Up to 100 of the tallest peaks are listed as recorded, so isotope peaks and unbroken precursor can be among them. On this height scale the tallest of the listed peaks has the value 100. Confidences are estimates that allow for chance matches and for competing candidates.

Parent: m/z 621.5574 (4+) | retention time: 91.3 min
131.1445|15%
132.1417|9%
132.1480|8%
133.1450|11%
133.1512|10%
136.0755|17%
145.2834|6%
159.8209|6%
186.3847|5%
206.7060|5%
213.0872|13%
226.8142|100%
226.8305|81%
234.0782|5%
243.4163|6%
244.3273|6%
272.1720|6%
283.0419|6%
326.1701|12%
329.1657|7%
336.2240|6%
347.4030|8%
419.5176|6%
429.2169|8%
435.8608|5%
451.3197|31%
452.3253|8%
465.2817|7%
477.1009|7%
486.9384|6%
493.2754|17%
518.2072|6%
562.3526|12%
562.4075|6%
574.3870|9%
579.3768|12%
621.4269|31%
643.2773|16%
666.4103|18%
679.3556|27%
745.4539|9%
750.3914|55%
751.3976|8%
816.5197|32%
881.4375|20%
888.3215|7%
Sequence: [TMTpro]-GMWAMPDLMADMYSQK[TMTpro] - 0.90
Modifications: a TMTpro tag on the N-terminus and a TMTpro tag on K16 | Bond coverage: 7 of 15 | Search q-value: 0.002 | Stretches of unproven order: G1-M2, P6-Y13
Peak identities: 451.32 (y1), 579.38 (y2), 666.41 (y3), 493.28 (b2), 679.36 (b3), 750.39 (b4), 881.44 (b5), 562.35 (y2-NH3), 465.28 (a2), 326.17 (internal PDL), 643.28 (internal PDLMAD), 136.08 (immonium Y), 131.14 (reporter), 132.14 (reporter), 132.15 (reporter), 133.15 (reporter), 133.15 (reporter), 452.33 (y1 isotope), 751.40 (b4 isotope)

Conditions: Peptides were generated by digestion with trypsin. The measurements were made on Orbitrap Fusion Lumos.